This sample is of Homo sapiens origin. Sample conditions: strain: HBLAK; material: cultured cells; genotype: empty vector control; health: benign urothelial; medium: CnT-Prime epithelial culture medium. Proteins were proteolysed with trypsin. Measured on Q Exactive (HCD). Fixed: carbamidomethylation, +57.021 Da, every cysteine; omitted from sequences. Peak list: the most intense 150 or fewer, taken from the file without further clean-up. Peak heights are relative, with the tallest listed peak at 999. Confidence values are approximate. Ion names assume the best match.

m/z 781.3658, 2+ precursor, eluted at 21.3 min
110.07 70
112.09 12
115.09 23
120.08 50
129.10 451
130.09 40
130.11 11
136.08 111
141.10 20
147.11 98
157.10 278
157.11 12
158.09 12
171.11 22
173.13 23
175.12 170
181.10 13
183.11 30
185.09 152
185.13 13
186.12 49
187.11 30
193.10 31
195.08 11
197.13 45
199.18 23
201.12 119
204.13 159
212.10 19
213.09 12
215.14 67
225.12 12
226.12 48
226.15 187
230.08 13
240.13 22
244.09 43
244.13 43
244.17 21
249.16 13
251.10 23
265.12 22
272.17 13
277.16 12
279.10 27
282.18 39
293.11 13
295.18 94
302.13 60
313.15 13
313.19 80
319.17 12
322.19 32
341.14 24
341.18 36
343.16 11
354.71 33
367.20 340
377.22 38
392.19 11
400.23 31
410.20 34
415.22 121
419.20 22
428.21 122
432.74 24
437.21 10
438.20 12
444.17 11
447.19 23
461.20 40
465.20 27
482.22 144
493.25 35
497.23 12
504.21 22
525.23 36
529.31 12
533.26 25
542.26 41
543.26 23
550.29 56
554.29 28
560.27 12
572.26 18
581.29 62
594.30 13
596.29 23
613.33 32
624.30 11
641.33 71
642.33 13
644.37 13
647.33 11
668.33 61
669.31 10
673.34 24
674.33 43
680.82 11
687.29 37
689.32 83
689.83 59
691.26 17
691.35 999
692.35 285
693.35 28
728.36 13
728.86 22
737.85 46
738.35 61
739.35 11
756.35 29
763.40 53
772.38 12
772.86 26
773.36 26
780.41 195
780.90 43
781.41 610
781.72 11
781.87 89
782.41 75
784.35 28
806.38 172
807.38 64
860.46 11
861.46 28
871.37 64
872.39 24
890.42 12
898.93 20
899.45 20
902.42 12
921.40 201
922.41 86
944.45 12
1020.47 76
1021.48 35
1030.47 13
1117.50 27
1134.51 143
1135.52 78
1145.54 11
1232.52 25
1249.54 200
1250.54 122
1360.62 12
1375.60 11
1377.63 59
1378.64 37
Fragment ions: 175.12 y1 +R, 322.19 y2 +F, 493.25 y4 +GN, 594.30 y5 +T, 691.35 y6 +P, 806.38 y7 +D, 921.40 y8 +D, 461.20 y8^2, 1020.47 y9 +V, 1134.51 y10 +N, 1249.54 y11 +D, 1377.63 y12 +K, 689.32 y12^2, 737.85 y13^2 +P, 185.09 b2 +SP, 313.19 b3 +K, 428.21 b4 +D, 542.26 b5 +N, 641.33 b6 +V, 756.35 b7 +D, 871.37 b8 +D, 157.11 y1-H2O, 158.09 y1-NH3, 673.34 y6-H2O, 674.33 y6-NH3, 1117.50 y10-NH3, 1232.52 y11-NH3, 1360.62 y12-NH3, 295.18 b3-H2O, 410.20 b4-H2O, 525.23 b5-NH3, 624.30 b6-NH3, 157.10 a2, 613.33 a6, 213.09 int. DP, 226.15 int. PK, 230.08 int. DN, 244.13 int. KD, 341.18 int. PKD, 444.17 int. DNVD, 554.29 int. PKDNV, 112.09 imm. R-NH3, 120.08 imm. F, 543.26 b5 iso1, 642.33 b6 iso1, 689.83 y12^2 iso1, 692.35 y6 iso1, 693.35 y6 iso2, 738.35 y13^2 iso1, 807.38 y7 iso1, 922.41 y8 iso1, 1021.48 y9 iso1, 1135.52 y10 iso1, 1250.54 y11 iso1, 1378.64 y12 iso1
Assignment: SPKDNVDDPTGNFR
How sure: 0.99
PTMs: none | Elemental formula: C65H100N20O25 | Calculated mass: 1560.7168 Da | Error: +0.1 ppm | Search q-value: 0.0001 | Source protein: Vesicular integral-membrane protein VIP36 (LMAN2, Q12907) | Residues: 301-314 | Protein's organism: Homo sapiens | Observed mass: 1560.717 Da | Stretches of unproven order: G11-N12